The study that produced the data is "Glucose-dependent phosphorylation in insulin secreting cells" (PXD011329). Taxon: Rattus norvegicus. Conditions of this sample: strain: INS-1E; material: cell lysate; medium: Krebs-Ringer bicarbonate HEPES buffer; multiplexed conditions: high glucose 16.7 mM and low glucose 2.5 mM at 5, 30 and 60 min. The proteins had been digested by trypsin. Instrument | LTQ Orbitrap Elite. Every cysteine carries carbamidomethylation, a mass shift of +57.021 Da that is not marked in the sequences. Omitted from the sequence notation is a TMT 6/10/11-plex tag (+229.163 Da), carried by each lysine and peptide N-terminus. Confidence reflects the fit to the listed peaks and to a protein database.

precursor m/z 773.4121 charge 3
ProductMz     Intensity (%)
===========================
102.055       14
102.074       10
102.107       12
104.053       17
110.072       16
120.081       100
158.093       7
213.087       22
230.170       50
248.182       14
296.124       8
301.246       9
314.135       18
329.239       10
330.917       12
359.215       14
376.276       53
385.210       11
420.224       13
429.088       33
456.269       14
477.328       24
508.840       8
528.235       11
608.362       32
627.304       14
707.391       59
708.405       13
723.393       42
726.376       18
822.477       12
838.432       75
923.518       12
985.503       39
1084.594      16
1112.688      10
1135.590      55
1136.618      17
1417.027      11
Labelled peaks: 376.276 -> y1, 477.328 -> y2, 608.362 -> y3, 723.393 -> y4, 923.518 -> y6, 1135.590 -> y8, 359.215 -> b1, 456.269 -> b2, 707.391 -> b5, 838.432 -> b6, 985.503 -> b7, 213.087 -> PD internal, 296.124 -> PDT-18 internal, 314.135 -> PDT internal, 528.235 -> PDTVD internal, 102.055 -> E immonium, 104.053 -> M immonium, 120.081 -> F immonium, 230.170 -> cleaved tag
Top hit: EPPPGMFVVPDTVDMTK, 99%
Modifications: only the fixed ones
Elemental formula: C99[13C]8H170N20[15N]2O30S2
Error: +1.8 ppm
Explained intensity: 71%
Cleavages seen: 11 of 16
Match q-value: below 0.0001
Protein match: Ubiquitin-conjugating enzyme E2 Z (Ube2z, Q3B7D1)
Taxon: Rattus norvegicus
Observed mass: 2317.214 Da
Stretches of unproven order: P3-G5, P10-D11, T12-V13